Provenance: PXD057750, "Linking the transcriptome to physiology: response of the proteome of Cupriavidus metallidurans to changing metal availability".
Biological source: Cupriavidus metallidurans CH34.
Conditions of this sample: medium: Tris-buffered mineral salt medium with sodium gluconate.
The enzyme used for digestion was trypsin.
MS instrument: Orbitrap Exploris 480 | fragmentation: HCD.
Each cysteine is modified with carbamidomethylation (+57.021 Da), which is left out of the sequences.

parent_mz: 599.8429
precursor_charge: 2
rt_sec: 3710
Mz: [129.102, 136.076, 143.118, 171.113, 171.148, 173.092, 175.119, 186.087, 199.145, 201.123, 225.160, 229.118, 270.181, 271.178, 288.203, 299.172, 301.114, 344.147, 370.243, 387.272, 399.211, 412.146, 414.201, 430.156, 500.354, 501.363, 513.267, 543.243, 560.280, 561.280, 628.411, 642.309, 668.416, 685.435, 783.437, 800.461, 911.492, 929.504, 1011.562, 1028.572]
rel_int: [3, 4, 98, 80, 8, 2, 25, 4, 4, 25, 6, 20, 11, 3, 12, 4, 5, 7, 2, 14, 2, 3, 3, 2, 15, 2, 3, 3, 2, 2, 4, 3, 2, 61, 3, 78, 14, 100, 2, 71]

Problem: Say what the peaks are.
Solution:
- 143.12: a2
- 171.11: b2
- 171.15: internal VV-CO
- 175.12: y1
- 186.09: internal GQ
- 199.15: internal VV
- 201.12: internal VE-CO
- 229.12: internal VE
- 270.18: b3
- 271.18: y2-NH3
- 288.20: y2
- 299.17: internal GQI
- 301.11: internal DGQ
- 344.15: internal VED
- 370.24: y3-NH3
- 387.27: y3
- 414.20: internal DGQI
- 430.16: internal EDGQ
- 500.35: y4
- 628.41: y5
- 685.44: y6
- 783.44: y7-NH3
- 800.46: y7
- 929.50: y8
- 1028.57: y9

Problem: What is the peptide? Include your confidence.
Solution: AVVEDGQIVIR
Probability correct: 99%

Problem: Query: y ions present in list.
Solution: y1, y2, y3, y4, y5, y6, y7, y8 and y9.

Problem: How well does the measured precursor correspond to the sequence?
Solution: A theoretical m/z of 599.8431 puts the error at -0.4 ppm.

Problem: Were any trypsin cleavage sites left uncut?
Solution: No site was missed.

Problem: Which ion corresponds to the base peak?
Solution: The ion at m/z 929.504 is y8, corresponding to the last 8 residues (EDGQIVIR), charge 1+.